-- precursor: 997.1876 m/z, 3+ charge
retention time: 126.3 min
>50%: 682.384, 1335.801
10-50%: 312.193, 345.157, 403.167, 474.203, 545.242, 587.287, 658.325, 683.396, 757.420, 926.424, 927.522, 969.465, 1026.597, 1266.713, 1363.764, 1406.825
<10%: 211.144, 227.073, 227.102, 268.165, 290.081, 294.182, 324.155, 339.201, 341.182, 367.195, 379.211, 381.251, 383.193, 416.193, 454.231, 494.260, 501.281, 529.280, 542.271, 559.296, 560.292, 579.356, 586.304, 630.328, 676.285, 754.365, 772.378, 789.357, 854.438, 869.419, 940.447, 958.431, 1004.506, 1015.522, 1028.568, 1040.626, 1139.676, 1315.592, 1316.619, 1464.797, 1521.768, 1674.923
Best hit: ASAWLGWDAATGQPLTPPELGLPAAEITR [good]
PTMs: none
Elemental formula: C136H209N35O41
Calculated monoisotopic mass: 2988.5345 Da
Precursor mass error: +2.2 ppm
Explained intensity: 37%
Bond coverage: 12 of 28
Precursor neutral mass: 2988.541 Da
Order not shown by the fragments: A1-W4, D8-A9, A10-Q13, P14-L15, P18-E19, G21-L22, P23-R29
Explained peaks:
y(7): 757.420
y(7) 2+: 379.211
y(9): 927.522
y(10): 1040.626
y(12): 1266.713
y(13): 1363.764
y(13) 2+: 682.384
y(14): 1464.797
y(16): 1674.923
b(4): 416.193
b(5): 529.280
b(6): 586.304
b(7): 772.378
b(9): 958.431
b(13): 1315.592
b(7)-H2O: 754.365
b(9)-H2O: 940.447
a(5): 501.281
int(GLP): 268.165
int(PLT-H2O): 294.182
int(PLT): 312.193
int(PPE): 324.155
int(QPL): 339.201
int(LGLP): 381.251
int(PPELG): 494.260
Likely interfering peptide: ALC(+57.02)ELAPVIPVLVVGDATR, charge 2, m/z 997.06; its peaks: b(3) 345.157, b(4) 474.203, b(5) 587.287, b(6) 658.325, b(8) 854.438, y(10) 1026.597, y(11) 1139.676, y(13) 1335.801

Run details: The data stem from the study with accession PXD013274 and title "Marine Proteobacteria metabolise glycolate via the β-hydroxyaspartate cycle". This sample is of Paracoccus denitrificans PD1222 origin. The sample: strain: PD1222; material: cells; time: mid-exponential phase; extract: SDS lysate, tryptic peptides (SP3). Digestion enzyme: trypsin. Measured on Q Exactive.